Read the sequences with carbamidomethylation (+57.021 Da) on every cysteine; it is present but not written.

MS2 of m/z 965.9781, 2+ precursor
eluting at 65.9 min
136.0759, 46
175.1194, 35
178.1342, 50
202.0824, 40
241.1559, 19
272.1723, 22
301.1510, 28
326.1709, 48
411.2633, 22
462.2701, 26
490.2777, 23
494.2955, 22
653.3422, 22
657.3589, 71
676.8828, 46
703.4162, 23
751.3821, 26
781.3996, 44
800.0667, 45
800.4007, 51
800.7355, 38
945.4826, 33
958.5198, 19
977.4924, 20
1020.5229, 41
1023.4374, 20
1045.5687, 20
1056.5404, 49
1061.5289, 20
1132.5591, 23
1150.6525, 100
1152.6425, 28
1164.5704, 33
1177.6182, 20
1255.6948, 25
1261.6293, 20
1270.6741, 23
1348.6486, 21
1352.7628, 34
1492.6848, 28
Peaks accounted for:
175.1194	y1
462.2701	y4
703.4162	y7
1061.5289	y10
1132.5591	y11
1348.6486	y13
1492.6848	y15
326.1709	b3
241.1559	a2
First choice: (+26.02)-LEGLGSSEADQDGLASTVR
How sure: toss-up, 40%

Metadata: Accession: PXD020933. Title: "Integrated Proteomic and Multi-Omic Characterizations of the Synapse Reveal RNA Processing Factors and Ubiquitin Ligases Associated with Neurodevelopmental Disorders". Species listed for the study: Homo sapiens and Mus musculus. Sample conditions: strain: hiPSC-derived induced neurons; material: induced neurons; time: 3 weeks; extract: postsynaptic density fraction. Digestion was done with trypsin. MS2 spectra: HCD, acquired on Q Exactive.